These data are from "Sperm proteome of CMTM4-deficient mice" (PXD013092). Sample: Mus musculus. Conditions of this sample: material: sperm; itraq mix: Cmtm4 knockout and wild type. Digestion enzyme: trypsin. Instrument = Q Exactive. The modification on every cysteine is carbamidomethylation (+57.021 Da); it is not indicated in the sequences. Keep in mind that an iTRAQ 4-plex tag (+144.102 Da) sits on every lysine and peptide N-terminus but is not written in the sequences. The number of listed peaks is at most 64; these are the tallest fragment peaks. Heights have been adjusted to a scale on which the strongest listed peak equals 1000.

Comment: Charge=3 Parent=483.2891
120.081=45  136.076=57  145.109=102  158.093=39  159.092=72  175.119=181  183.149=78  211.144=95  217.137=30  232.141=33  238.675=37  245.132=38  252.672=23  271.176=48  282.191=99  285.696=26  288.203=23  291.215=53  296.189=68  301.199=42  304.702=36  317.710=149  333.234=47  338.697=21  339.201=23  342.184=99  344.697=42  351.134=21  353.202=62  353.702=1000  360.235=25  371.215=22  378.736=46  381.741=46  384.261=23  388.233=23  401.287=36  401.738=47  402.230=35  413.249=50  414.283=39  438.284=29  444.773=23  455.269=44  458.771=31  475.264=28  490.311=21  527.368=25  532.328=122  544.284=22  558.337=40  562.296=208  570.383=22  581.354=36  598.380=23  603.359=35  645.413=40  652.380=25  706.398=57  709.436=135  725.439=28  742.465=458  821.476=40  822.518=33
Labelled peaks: intact tag 145.109 | y1-NH3 158.093 | y1 175.119 | internal PI-CO 183.149 | internal PI 211.144 | internal IM-CO 217.137 | b1 232.141 | internal IM 245.132 | b2++ 252.672 | y2-NH3 271.176 | y2 288.203 | b3++ 296.189 | internal PIM 342.184 | b4-H2O++ 344.697 | b4++ 353.702 | internal KS 360.235 | y3-NH3 384.261 | y3 401.287 | b5++ 402.230 | internal PIML 455.269 | b6++ 458.771 | internal KSD 475.264 | y4 532.328 | y5 645.413 | b4 706.398 | y6-NH3 725.439 | y6 742.465
Possible peptides: {"SKSDPIMLLR": "99%"}
Intensity explained: 61%; Bonds covered: 9 of 9; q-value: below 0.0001; Source protein: Pyruvate dehydrogenase E1 component subunit alpha, testis-specific form, mitochondrial (Pdha2, P35487)